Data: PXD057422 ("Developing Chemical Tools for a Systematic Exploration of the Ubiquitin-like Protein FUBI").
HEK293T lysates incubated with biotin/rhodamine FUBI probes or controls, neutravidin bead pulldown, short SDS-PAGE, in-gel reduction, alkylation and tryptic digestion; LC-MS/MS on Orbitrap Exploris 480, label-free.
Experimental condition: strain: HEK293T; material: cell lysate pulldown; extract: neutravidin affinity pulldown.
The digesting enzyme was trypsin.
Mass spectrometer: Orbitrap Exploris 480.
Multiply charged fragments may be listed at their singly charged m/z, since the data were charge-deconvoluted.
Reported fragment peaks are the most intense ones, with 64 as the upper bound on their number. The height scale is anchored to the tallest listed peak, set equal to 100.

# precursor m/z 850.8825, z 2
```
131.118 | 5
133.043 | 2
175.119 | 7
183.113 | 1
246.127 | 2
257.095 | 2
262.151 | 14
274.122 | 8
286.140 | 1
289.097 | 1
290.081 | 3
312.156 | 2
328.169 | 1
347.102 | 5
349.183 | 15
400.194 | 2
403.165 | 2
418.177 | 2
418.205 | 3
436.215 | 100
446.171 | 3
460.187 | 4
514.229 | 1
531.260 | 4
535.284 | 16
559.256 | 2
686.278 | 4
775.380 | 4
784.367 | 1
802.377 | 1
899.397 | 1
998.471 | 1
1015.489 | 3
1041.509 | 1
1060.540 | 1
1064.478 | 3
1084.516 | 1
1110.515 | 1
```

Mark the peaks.
imm(C(cam)) (133.04) | y1 (175.12) | a2 (246.13) | y2 (262.15) | b2 (274.12) | internal-EGV (286.14) | internal-C(+57.02)E (290.08) | internal-C(+57.02)EG (347.10) | y3 (349.18) | b3 (403.17) | y4-H2O (418.21) | y4 (436.22) | internal-C(+57.02)EGV (446.17) | b4 (460.19) | a5 (531.26) | y5 (535.28) | b5 (559.26) | y6 (686.28) | b8-H2O (784.37) | b8 (802.38) | y8 (899.40) | b10 (1015.49)

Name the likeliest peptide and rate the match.
LC(+57.02)EGVGSVNVC(+47.98)VSSSR (90%)

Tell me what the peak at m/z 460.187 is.
The peak at m/z 460.187 is the ion b4, which here means the first 4 residues (LCEG), charge 1+.

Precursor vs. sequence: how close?
Since the calculated m/z is 850.8825, the error works out to -0.1 ppm.